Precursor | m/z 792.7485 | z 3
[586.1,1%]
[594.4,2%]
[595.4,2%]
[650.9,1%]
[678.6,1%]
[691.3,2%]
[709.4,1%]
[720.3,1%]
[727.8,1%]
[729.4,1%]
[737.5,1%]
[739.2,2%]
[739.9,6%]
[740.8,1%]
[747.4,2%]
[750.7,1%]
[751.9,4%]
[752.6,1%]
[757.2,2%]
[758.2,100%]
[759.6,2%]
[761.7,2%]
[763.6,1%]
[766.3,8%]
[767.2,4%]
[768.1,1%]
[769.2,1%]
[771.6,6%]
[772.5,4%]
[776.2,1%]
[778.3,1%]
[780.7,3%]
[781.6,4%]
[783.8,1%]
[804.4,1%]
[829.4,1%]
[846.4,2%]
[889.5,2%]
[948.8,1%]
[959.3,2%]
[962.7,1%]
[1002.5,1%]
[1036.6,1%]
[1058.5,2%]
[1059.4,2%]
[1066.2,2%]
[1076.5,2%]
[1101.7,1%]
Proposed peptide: MKQDMIVILDLGNTENTTLAR
Estimated probability: 90%
Molecular formula: C100H174N28O34S2
Monoisotopic mass: 2375.2189 Da
Mass error: +2.0 ppm
Explained intensity: 0%
Ion assignments: no assignments

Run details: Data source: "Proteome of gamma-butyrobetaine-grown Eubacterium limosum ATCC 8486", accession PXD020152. In terms of species, the sample is from Eubacterium limosum. Experimental condition: strain: ATCC 8486; genome: CP019962.1; material: cells; treatment: gamma-butyrobetaine as growth substrate; dose: 50 mM; medium: defined anaerobic low salt medium. Digestion of the proteins employed trypsin. Run on Orbitrap Fusion. Fragment masses are of low resolution, good to about 0.5 m/z.